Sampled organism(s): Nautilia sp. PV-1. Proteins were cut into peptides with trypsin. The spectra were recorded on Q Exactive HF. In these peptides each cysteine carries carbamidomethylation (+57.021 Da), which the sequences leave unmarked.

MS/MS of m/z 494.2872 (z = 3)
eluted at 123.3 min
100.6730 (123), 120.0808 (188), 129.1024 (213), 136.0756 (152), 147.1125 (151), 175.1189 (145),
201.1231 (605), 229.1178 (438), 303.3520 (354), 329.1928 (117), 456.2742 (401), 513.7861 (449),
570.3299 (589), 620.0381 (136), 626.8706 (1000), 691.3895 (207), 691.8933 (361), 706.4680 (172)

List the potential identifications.
1) VELLDEALLRPGR (0.99)

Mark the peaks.
ion	m/z
y1	175.12
a2	201.12
b2	229.12
y3	329.19
y8 2+	456.27
y9 2+	513.79
y10 2+	570.33
y11 2+	626.87
y12 2+	691.39

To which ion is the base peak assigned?
m/z 626.8706, ion y11 2+, the last 11 residues (LLDEALLRPGR), charge 2+.

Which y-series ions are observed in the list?
y1, y3, y8, y9, y10, y11 and y12.